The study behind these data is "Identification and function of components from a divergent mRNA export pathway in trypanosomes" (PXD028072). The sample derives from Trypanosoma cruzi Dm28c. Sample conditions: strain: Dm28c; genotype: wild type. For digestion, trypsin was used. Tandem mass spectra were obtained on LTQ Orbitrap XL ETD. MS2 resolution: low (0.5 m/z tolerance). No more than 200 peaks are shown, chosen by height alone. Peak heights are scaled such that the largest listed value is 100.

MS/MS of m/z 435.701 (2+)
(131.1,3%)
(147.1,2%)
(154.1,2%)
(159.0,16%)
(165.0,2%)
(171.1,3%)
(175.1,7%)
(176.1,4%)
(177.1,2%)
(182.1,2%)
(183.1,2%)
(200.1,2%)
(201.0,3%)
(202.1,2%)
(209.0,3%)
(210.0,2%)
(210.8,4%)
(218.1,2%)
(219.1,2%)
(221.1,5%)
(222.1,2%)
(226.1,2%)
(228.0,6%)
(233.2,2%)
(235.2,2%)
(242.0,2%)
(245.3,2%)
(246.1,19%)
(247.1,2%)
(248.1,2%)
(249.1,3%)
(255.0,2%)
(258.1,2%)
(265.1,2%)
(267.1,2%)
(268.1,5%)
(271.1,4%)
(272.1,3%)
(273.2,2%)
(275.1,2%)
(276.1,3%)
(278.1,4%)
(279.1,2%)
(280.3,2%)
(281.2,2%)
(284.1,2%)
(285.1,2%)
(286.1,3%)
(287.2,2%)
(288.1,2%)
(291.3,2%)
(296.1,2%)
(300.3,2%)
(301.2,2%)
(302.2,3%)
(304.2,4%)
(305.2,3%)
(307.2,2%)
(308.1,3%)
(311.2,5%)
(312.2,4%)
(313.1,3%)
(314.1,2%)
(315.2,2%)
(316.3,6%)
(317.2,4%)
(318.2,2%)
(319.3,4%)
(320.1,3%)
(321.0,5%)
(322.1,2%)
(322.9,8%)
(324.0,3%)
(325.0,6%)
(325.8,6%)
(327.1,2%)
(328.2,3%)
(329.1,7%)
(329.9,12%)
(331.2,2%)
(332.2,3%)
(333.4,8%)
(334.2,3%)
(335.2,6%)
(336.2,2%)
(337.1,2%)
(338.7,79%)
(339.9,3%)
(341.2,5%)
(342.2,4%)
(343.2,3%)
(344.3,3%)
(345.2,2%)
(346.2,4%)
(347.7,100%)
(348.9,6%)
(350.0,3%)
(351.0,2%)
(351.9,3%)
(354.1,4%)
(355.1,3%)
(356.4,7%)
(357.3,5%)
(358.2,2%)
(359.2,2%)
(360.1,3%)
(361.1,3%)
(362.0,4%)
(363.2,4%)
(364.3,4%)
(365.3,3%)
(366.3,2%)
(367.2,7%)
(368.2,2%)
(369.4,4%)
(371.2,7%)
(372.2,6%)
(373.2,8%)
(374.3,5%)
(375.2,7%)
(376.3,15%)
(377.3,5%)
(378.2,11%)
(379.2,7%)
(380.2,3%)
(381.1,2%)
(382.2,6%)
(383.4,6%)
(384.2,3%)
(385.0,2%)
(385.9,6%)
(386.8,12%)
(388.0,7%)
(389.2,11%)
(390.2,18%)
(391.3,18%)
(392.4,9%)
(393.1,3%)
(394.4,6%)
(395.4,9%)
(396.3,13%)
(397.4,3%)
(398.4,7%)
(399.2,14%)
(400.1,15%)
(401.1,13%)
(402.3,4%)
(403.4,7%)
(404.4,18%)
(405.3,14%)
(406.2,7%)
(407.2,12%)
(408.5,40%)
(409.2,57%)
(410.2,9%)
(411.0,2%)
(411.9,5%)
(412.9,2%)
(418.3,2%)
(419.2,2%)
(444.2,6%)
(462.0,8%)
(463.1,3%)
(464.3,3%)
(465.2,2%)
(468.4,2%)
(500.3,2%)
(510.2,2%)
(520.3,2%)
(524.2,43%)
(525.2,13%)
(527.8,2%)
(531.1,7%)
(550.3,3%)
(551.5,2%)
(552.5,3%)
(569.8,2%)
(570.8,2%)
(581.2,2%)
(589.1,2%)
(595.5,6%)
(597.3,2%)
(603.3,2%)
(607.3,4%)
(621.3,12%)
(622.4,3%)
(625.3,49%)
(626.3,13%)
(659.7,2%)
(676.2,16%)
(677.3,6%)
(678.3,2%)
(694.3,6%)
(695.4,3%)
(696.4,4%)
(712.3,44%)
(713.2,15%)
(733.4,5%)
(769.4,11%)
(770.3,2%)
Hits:
1. TGSTDYAR (firm, 99%)
Modified residues: none | Monoisotopic mass: 869.3879 Da | Backbone bonds with an ion: 6 of 7 | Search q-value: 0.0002 | Protein's organism: Trypanosoma cruzi | Neutral mass: 869.387 Da
Interpreted peaks:
m/z 131.1: a2
m/z 159.0: b2
m/z 175.1: y1
m/z 218.1: a3
m/z 246.1: b3 or y2
m/z 347.7: y6-H2O 2+
m/z 409.2: y3
m/z 410.2: y3 M+1
m/z 444.2: b5-H2O
m/z 524.2: y4
m/z 525.2: y4 M+1
m/z 625.3: y5
m/z 626.3: y5 M+1
m/z 712.3: y6
m/z 713.2: y6 M+1
m/z 769.4: y7
m/z 770.3: y7 M+1